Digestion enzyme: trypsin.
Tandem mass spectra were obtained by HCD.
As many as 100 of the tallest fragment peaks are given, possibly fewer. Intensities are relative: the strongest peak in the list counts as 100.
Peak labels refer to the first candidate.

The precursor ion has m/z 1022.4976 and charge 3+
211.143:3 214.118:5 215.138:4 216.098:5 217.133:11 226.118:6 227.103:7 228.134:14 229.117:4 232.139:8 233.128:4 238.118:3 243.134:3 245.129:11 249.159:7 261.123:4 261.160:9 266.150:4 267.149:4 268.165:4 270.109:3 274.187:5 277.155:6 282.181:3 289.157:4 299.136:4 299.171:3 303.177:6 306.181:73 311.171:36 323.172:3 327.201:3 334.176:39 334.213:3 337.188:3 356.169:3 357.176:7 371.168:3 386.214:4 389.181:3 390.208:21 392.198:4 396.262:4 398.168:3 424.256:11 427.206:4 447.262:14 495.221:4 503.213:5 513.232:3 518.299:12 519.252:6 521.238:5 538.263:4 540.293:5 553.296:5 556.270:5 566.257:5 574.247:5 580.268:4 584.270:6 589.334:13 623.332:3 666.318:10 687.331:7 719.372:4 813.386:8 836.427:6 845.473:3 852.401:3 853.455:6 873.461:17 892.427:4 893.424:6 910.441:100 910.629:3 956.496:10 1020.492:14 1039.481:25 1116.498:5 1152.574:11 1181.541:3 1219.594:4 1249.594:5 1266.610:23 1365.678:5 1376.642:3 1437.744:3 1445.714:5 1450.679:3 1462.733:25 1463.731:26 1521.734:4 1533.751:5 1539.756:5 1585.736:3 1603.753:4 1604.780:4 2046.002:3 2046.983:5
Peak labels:
ion	m/z
y2	232.139
y3	303.177
y4	390.208
y5	519.252
y6	666.318
y7	813.386
y8	910.441
y9	1039.481
y10	1152.574
y11	1266.610
y12	1365.678
y13	1462.733
y14	1533.751
y20	2046.002
b2	334.176
b3	447.262
b4	518.299
b5	589.334
b7	873.461
b8	1020.492
b15	1603.753
y8-H2O	892.427
y8-NH3	893.424
y11-NH3	1249.594
b8-CH4SO	956.496
b15-CH4SO	1539.756
b15-H2O	1585.736
a2	306.181
internal VN	214.118
internal LE-CO	215.138
internal GSA	216.098
internal PF-CO	217.133
internal EP	227.103
internal NL	228.134
internal LE	243.134
internal PF	245.129
internal YI-CO	249.159
internal APV	268.165
internal YI	277.155
internal PVN	311.171
internal VNL	327.201
internal AFH	356.169
internal NLE	357.176
internal PFF	392.198
internal PVNL	424.256
internal AAFH	427.206
internal PPSSGS	513.232
internal EPFF	521.238
internal PVNLE	553.296
y13 isotope	1463.731
Peptide call: (cam)-LYIAAFHM(ox)PPSSGSAPVNLEPFFESAGR - 75%
Observed mass: 3064.471 Da